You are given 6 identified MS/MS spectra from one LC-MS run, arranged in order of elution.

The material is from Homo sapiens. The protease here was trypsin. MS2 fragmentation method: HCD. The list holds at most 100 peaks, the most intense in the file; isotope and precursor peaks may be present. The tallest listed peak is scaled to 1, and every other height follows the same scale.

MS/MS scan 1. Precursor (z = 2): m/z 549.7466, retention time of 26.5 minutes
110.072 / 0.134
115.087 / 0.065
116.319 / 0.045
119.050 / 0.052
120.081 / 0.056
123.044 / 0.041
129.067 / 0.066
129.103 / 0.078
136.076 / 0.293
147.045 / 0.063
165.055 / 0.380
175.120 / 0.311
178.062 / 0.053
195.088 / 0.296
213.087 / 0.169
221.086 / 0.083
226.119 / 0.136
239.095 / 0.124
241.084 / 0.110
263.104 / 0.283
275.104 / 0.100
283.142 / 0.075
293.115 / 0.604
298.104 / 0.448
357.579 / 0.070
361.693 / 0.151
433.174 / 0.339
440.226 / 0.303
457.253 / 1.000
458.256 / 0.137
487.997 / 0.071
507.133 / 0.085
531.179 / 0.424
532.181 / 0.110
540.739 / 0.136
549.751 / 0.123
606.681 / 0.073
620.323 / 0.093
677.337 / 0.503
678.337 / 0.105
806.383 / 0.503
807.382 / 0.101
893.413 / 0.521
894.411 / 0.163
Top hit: [Acetyl]-YSEGYPGQR (99%)
Peak labels: y1 = 175.120, y4 = 457.253, y5 = 620.323, y6 = 677.337, y7 = 806.383, y8 = 893.413, b2 = 293.115, y4-NH3 = 440.226, b2-H2O = 275.104, p-H2O²⁺ = 540.739, p²⁺ = 549.751, PGQ internal = 283.142, Y immonium = 136.076, y4 iso1 = 458.256, y6 iso1 = 678.337, y7 iso1 = 807.382, y8 iso1 = 894.411

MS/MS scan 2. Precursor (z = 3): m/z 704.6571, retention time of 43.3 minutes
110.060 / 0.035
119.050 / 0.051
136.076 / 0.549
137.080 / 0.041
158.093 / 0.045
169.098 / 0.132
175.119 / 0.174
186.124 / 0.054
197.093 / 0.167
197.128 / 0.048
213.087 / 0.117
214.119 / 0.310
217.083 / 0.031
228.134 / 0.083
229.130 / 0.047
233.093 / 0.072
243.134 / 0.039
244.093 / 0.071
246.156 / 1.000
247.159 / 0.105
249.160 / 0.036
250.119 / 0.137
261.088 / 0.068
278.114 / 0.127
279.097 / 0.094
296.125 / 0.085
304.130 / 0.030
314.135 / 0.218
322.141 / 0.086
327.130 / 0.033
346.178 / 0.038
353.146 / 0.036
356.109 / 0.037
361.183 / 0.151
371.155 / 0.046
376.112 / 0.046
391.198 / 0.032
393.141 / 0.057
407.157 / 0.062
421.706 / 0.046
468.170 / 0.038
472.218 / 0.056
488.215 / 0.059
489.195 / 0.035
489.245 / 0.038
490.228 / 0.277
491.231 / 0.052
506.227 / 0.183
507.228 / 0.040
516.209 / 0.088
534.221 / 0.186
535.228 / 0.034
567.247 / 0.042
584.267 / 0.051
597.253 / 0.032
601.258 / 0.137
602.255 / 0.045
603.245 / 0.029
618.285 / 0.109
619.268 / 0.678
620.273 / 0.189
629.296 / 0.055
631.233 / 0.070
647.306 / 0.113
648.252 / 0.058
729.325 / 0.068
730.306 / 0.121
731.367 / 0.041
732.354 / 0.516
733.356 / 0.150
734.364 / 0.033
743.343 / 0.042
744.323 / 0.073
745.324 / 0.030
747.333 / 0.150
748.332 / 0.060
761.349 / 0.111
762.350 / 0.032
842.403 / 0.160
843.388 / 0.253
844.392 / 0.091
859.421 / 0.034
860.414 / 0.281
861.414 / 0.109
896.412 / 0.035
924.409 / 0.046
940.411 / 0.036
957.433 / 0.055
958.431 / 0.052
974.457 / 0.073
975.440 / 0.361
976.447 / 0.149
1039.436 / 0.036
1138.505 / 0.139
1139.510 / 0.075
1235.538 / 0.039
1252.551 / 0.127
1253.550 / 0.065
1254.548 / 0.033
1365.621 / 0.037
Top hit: VNPDTGYINYDQLEEN[Deamidated]AR (99%)
Peak labels: y1 = 175.119, y2 = 246.156, y3 = 361.183, y4 = 490.228, y5 = 619.268, y6 = 732.354, y8 = 975.440, y9 = 1138.505, y11 = 1365.621, b2 = 214.119, b6 = 584.267, b7 = 747.333, b8 = 860.414, b9 = 974.457, b11 = 1252.551, y1-NH3 = 158.093, y2-NH3 = 229.130, y4-H2O = 472.218, y5-H2O = 601.258, y7-H2O²⁺ = 421.706, b2-NH3 = 197.093, b6-NH3 = 567.247, b7-H2O = 729.325, b7-NH3 = 730.306, b8-H2O = 842.403, b8-NH3 = 843.388, b9-NH3 = 957.433, a2 = 186.124, PD internal = 213.087, DT internal = 217.083, IN internal = 228.134, LE internal = 243.134, DQ internal = 244.093, NY-CO internal = 250.119, NY internal = 278.114, YD internal = 279.097, PDT-H2O internal = 296.125, TGY-H2O internal = 304.130, PDT internal = 314.135, TGY internal = 322.141, NPD internal = 327.130, PDTG internal = 371.155, YIN internal = 391.198, NYD internal = 393.141, YDQ internal = 407.157, INYD internal = 506.227, PDTGY internal = 534.221, PDTGYI internal = 647.306, Y immonium = 136.076, Y immonium iso1 = 137.080, y2 iso1 = 247.159, y4 iso1 = 491.231, INYD internal iso1 = 507.228, PDTGY internal iso1 = 535.228, y5 iso1 = 620.273, y6 iso1 = 733.356, y6 iso2 = 734.364, b7 iso1 = 748.332, b8-NH3 iso1 = 844.392, b8 iso1 = 861.414, b9-NH3 iso1 = 958.431, y8 iso1 = 976.447, y9 iso1 = 1139.510, b11 iso1 = 1253.550, b11 iso2 = 1254.548

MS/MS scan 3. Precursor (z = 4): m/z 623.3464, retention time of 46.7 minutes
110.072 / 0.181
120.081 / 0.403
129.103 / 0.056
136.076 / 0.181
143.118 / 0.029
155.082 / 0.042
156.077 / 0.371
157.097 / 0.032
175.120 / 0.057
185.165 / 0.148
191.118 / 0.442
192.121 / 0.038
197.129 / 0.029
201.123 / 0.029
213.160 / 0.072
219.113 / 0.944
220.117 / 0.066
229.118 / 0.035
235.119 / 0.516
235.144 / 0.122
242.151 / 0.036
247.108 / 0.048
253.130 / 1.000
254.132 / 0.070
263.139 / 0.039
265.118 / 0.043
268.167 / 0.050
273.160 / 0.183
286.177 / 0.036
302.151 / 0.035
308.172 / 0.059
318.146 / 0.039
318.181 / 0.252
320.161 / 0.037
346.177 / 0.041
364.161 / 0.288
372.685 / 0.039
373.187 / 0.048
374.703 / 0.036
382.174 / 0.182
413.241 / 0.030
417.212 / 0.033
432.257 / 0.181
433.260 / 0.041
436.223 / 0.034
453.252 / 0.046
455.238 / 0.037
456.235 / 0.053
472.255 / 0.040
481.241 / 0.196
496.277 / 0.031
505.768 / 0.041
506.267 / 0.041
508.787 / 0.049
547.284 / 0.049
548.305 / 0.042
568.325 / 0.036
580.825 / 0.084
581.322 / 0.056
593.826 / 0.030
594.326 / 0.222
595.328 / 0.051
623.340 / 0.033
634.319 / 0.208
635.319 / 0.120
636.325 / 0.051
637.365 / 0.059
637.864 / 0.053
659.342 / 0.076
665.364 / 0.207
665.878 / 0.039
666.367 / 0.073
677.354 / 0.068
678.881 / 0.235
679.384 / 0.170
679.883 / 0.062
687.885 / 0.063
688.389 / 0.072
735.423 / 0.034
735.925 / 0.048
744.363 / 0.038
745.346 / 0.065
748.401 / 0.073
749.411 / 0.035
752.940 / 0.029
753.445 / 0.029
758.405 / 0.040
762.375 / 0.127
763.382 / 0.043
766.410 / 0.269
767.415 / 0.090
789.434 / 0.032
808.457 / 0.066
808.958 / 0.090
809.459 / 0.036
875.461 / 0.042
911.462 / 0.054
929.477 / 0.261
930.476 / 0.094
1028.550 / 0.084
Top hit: VAHFIHRGIELTLQIQSDTGVR (99%)
Peak labels: y1 = 175.120, y4 = 432.257, y5 = 547.284, y6 = 634.319, y7 = 762.375, y8 = 875.461, y12²⁺ = 665.878, b3 = 308.172, b4 = 455.238, b5 = 568.325, b10²⁺ = 580.825, b11²⁺ = 637.365, b12²⁺ = 687.885, b14²⁺ = 808.457, y7-H2O = 744.363, y7-NH3 = 745.346, y7-H2O²⁺ = 372.685, b12-H2O²⁺ = 678.881, b13-H2O²⁺ = 735.423, b13-NH3²⁺ = 735.925, a2 = 143.118, GIEL internal = 413.241, H immonium = 110.072, F immonium = 120.081, y4 iso1 = 433.260, b10²⁺ iso1 = 581.322, y6 iso1 = 635.319, y6 iso2 = 636.325, b11²⁺ iso1 = 637.864, b12-H2O²⁺ iso1 = 679.384, b12-H2O²⁺ iso2 = 679.883, b12²⁺ iso1 = 688.389, y7 iso1 = 763.382, b14²⁺ iso1 = 808.958, b14²⁺ iso2 = 809.459

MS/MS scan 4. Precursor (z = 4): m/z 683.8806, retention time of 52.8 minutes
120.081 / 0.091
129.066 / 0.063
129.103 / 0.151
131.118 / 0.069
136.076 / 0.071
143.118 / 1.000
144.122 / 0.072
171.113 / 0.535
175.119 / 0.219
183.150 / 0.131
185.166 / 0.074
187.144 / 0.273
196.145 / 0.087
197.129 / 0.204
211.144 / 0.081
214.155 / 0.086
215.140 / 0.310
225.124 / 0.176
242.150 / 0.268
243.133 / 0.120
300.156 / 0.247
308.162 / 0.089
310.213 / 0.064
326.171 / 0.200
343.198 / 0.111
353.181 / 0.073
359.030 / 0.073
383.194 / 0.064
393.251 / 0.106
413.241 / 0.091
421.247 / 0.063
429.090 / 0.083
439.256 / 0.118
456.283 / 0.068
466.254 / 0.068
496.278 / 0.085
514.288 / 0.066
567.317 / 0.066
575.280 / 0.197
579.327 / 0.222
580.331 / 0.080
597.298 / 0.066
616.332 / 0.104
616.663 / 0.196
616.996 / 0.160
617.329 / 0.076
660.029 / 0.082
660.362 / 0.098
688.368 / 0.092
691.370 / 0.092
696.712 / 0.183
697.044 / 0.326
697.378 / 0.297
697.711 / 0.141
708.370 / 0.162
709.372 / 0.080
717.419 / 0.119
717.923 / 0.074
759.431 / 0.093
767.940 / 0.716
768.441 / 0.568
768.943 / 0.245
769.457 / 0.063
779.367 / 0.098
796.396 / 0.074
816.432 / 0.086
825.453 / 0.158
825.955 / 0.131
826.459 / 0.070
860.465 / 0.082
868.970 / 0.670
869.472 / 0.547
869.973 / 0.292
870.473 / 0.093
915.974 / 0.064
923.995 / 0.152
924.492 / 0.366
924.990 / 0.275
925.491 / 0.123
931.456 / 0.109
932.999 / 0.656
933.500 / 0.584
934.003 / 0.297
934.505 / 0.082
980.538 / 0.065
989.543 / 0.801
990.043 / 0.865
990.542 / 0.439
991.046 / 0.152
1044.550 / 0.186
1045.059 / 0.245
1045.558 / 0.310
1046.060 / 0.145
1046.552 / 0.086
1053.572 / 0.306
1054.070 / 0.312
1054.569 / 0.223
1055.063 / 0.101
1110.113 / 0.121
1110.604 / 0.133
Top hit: GIELTLQIQSDTGVRATLKEFKER (99%)
Peak labels: y1 = 175.119, y4 = 579.327, y5 = 708.370, y12²⁺ = 717.419, y13²⁺ = 767.940, y14²⁺ = 825.453, y15²⁺ = 868.970, y16²⁺ = 932.999, y17²⁺ = 989.543, y17³⁺ = 660.029, y18²⁺ = 1053.572, y19²⁺ = 1110.113, b2 = 171.113, b3 = 300.156, b4 = 413.241, b5 = 514.288, y13-NH3²⁺ = 759.431, y15-NH3²⁺ = 860.465, y16-H2O²⁺ = 923.995, y16-NH3²⁺ = 924.492, y17-H2O²⁺ = 980.538, b5-H2O = 496.278, a2 = 143.118, LT-CO internal = 187.144, LT-H2O internal = 197.129, LQ-CO internal = 214.155, LT internal = 215.140, IE-H2O internal = 225.124, LQ internal = 242.150, IE internal = 243.133, TLQ internal = 343.198, LTLQ internal = 456.283, F immonium = 120.081, a2 iso1 = 144.122, y4 iso1 = 580.331, y17³⁺ iso1 = 660.362, y5 iso1 = 709.372, y12²⁺ iso1 = 717.923, y13²⁺ iso1 = 768.441, y13²⁺ iso2 = 768.943, y14²⁺ iso1 = 825.955, y14²⁺ iso2 = 826.459, y15²⁺ iso1 = 869.472, y15²⁺ iso2 = 869.973, y15²⁺ iso3 = 870.473, y16-NH3²⁺ iso1 = 924.990, y16-NH3²⁺ iso2 = 925.491, y16²⁺ iso1 = 933.500, y16²⁺ iso2 = 934.003, y16²⁺ iso3 = 934.505, y17²⁺ iso1 = 990.043, y17²⁺ iso2 = 990.542, y17²⁺ iso3 = 991.046, y18²⁺ iso1 = 1054.070, y18²⁺ iso2 = 1054.569, y18²⁺ iso3 = 1055.063

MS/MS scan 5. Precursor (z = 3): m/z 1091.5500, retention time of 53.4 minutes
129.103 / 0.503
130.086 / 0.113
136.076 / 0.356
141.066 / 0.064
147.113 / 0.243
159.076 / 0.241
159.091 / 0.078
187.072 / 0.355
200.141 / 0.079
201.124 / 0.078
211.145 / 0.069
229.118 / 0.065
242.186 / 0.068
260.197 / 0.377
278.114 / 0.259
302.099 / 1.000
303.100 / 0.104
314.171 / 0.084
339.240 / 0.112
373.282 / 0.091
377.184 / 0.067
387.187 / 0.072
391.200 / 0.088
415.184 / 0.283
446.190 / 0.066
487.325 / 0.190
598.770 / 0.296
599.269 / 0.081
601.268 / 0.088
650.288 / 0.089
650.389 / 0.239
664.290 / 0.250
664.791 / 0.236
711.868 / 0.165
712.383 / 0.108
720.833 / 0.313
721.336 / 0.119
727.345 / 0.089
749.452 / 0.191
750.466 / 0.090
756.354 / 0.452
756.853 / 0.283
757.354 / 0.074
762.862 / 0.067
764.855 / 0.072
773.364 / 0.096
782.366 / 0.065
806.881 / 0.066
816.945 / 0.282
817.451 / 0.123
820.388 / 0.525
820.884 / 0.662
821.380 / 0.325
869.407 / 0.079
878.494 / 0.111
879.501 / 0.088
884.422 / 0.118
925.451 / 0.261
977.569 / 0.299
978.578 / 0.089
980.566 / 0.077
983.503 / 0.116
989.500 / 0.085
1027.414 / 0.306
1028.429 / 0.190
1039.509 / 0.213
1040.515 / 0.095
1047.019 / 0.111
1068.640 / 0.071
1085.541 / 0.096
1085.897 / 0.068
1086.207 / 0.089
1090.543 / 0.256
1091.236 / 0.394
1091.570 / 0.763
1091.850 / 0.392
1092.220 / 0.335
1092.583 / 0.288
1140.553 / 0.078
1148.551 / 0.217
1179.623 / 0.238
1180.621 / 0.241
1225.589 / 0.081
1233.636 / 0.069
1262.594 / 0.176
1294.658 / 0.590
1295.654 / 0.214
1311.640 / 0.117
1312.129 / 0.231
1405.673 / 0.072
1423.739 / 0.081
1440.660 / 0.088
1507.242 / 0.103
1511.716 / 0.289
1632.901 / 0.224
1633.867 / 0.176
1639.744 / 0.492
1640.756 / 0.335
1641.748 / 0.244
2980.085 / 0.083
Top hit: DADLWSSHDK[Acetyl]MLAQPLKDSDVEVYNIIK (90%)
Peak labels: y1 = 147.113, y2 = 260.197, y3 = 373.282, y4 = 487.325, y5 = 650.389, y6 = 749.452, y7 = 878.494, y8 = 977.569, y10 = 1179.623, y11 = 1294.658, y12²⁺ = 711.868, y14 = 1632.901, y14²⁺ = 816.945, b2 = 187.072, b3 = 302.099, b4 = 415.184, b5 = 601.268, b9 = 1027.414, b14²⁺ = 820.884, b15²⁺ = 869.407, b20²⁺ = 1148.551, b22²⁺ = 1262.594, b23²⁺ = 1312.129, b26²⁺ = 1507.242, y1-H2O = 129.103, y1-NH3 = 130.086, y2-H2O = 242.186, a2 = 159.076, a4 = 387.187, p-H2O³⁺ = 1085.541, DL-CO internal = 201.124, PL internal = 211.145, DL internal = 229.118, YN internal = 278.114, PLK internal = 339.240, VYN internal = 377.184, YNI internal = 391.200, KDSD internal = 446.190, Y immonium = 136.076, W immonium = 159.091, b3 iso1 = 303.100, y14²⁺ iso1 = 817.451, b14²⁺ iso1 = 821.380, y7 iso1 = 879.501, y8 iso1 = 978.578, y10 iso1 = 1180.621, y11 iso1 = 1295.654

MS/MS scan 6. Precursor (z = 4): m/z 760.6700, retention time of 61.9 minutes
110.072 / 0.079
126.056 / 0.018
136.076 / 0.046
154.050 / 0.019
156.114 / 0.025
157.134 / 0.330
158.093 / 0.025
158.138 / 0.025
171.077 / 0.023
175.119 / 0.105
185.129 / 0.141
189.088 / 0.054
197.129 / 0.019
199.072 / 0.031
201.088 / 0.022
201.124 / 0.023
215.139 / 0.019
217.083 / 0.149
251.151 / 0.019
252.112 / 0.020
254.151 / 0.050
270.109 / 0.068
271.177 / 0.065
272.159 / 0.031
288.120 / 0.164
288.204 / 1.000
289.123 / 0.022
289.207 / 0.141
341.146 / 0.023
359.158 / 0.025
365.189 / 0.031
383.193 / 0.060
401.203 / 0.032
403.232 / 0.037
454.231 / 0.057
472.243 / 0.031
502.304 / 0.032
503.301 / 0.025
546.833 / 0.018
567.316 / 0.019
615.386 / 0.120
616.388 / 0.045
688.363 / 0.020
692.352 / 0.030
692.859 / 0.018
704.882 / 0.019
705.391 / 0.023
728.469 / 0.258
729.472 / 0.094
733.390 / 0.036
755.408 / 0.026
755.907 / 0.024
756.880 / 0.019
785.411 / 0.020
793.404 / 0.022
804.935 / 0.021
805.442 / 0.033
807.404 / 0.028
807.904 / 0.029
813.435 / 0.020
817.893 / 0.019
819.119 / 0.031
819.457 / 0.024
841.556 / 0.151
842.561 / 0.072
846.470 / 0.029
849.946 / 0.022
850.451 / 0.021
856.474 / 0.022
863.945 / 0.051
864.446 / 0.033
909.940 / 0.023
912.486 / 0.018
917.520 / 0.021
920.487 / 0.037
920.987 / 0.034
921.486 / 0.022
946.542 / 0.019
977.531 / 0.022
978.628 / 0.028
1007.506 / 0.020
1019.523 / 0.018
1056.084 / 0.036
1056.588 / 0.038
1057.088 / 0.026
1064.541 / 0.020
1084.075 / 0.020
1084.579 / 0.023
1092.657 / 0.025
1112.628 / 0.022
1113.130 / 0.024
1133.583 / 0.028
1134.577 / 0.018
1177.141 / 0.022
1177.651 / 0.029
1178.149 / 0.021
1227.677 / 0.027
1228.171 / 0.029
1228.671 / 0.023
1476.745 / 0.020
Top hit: ALSEALTELGYK[Acetyl]IVTGGSDNHLILVDLR (90%)
Peak labels: y1 = 175.119, y2 = 288.204, y3 = 403.232, y4 = 502.304, y5 = 615.386, y6 = 728.469, y7 = 841.556, y9 = 1092.657, y9²⁺ = 546.833, y13²⁺ = 704.882, y14²⁺ = 755.408, y15²⁺ = 804.935, y17²⁺ = 946.542, y22³⁺ = 819.119, b2 = 185.129, b3 = 272.159, b4 = 401.203, b5 = 472.243, y1-NH3 = 158.093, y2-NH3 = 271.177, b3-H2O = 254.151, b4-H2O = 383.193, b5-H2O = 454.231, b6-H2O = 567.316, a2 = 157.134, SE-CO internal = 189.088, LT-H2O internal = 197.129, SE-H2O internal = 199.072, EA internal = 201.088, LS internal = 201.124, LT internal = 215.139, SE internal = 217.083, HL internal = 251.151, NH internal = 252.112, SEA-H2O internal = 270.109, SEA internal = 288.120, H immonium = 110.072, Y immonium = 136.076, a2 iso1 = 158.138, SEA internal iso1 = 289.123, y2 iso1 = 289.207, y5 iso1 = 616.388, y6 iso1 = 729.472, y14²⁺ iso1 = 755.907, y15²⁺ iso1 = 805.442, y22³⁺ iso1 = 819.457, y7 iso1 = 842.561